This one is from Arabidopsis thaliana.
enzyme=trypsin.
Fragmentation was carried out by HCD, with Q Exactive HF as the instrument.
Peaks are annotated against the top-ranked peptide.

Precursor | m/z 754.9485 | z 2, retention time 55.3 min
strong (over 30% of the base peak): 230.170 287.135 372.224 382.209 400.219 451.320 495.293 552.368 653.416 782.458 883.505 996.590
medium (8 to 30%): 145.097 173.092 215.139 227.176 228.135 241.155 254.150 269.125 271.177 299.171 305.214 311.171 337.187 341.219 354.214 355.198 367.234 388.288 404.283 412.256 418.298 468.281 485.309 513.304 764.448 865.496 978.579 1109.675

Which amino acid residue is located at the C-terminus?
Residue: lysine (K).

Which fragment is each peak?
y1 (451.320), y2 (552.368), y3 (653.416), y4 (782.458), y5 (883.505), y6 (996.590), y7 (1109.675), b2 (173.092), b4 (287.135), b5 (400.219), b6 (513.304), y4-18 (764.448), y5-18 (865.496), y6-18 (978.579), b4-18 (269.125), b5-18 (382.209), b6-18 (495.293), a2 (145.097), a5 (372.224), a6 (485.309), LT internal (215.139), LL internal (227.176), GGL internal (228.135), AGGL internal (299.171), GGLL internal (341.219), intact tag (305.214)

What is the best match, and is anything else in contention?
TAGGLLLTETTK(+304.21) (prob. 99%)